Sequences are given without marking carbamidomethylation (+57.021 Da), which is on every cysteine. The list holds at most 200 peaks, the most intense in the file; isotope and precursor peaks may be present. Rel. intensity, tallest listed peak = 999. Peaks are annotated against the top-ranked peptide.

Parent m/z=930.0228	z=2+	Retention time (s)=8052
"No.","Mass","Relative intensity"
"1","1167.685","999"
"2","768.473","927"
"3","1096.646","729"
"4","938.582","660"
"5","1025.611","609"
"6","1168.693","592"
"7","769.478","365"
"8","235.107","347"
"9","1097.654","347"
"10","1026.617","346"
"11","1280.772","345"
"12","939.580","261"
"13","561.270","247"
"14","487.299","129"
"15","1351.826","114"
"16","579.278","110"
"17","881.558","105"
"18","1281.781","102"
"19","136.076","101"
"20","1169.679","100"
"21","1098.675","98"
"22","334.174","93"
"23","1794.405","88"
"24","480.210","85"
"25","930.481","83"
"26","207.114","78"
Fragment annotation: 487.299 y4, 768.473 y7, 881.558 y8, 938.582 y9, 1025.611 y10, 1096.646 y11, 1167.685 y12, 1280.772 y13, 235.107 b2, 334.174 b3, 579.278 b6, 561.270 b6-H2O, 207.114 a2, 136.076 Y immonium, 769.478 y7 iso1, 939.580 y9 iso1, 1026.617 y10 iso1, 1097.654 y11 iso1, 1168.693 y12 iso1, 1281.781 y13 iso1
Best match: YAVSSAIAASGIPALLQAR
How sure: 99%
Modifications: none; Monoisotopic mass: 1858.0312 Da; Intensity explained: 93%; Cleavages seen: 10 of 18; Residues whose order the peaks leave open: Y1-A2, S4-A6, P13-L15, L16-R19

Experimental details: Species sampled: Caenorhabditis elegans. Recorded for this sample: material: whole animals, neuronal proteins labelled by TurboID; genotype: pkc-1(nj3) loss of function; pan-neuronal TurboID; time: young adult; extract: streptavidin-enriched proteins, total peptides. The proteins underwent trypsin digestion. Instrument: Q Exactive HF; fragmentation: HCD.